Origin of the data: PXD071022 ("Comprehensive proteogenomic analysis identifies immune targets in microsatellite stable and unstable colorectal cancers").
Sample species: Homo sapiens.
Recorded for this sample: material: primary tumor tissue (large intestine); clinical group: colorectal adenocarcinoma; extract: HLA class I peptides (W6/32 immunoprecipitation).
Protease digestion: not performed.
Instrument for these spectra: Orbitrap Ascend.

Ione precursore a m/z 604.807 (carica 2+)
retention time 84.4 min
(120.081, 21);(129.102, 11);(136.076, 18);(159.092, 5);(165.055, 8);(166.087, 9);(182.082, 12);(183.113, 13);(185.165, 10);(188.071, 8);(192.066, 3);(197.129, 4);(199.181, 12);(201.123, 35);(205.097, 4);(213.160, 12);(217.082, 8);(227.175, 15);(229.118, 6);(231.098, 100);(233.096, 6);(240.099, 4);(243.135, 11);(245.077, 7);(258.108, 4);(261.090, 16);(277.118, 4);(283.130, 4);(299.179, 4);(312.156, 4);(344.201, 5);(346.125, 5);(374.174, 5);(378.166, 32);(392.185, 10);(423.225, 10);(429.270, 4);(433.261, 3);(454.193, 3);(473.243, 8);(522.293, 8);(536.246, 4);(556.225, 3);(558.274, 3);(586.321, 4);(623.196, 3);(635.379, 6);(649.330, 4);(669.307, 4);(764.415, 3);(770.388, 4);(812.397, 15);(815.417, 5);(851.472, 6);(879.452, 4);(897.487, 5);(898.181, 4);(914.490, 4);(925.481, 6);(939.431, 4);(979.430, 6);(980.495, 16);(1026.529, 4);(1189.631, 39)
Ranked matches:
1. EVTDEIVKEF [secure]
Mods: none
Explained intensity: 22%
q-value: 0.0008
Protein: Tryptophan--tRNA ligase, cytoplasmic (WARS1, P23381)
Location: 451-460
Taxon: Homo sapiens
Observed mass: 1207.599 Da
Identified fragments:
166.09  y1
423.23  y3
522.29  y4
635.38  y5
764.42  y6
879.45  y7
980.50  y8
229.12  b2
914.49  b8
277.12  y2-H2O
312.16  b3-H2O
556.23  b5-H2O
669.31  b6-H2O
201.12  a2
346.13  int. TDE
120.08  immonium F